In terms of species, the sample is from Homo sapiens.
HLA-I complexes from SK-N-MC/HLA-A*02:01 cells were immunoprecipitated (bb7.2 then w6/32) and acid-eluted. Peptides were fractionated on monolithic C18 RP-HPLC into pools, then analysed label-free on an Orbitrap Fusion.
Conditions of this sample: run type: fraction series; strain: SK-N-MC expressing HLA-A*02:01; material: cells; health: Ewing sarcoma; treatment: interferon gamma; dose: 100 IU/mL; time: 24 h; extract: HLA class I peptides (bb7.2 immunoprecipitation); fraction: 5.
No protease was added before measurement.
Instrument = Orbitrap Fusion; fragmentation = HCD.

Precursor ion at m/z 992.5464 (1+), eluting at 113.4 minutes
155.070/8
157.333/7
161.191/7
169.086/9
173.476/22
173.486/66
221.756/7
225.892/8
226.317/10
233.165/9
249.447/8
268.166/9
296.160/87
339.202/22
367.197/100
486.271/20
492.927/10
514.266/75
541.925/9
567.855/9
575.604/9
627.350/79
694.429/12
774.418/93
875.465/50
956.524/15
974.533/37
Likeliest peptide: [Gln->pyro-Glu]-QIAAFLFTV (confidence 99%)
Modified residues: cyclisation to pyroglutamate on the N-terminus
Formula: C50H73N9O12
Error: +1.3 ppm
Explained intensity: 72%
Bond coverage: 6 of 8
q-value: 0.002
Precursor neutral mass: 991.539 Da
Ions assigned: a3 = 268.166, b3 = 296.160, a4 = 339.202, b4 = 367.197, a5 = 486.271, b5 = 514.266, b6 = 627.350, b7 = 774.418, b8 = 875.465, parent-H2O = 974.533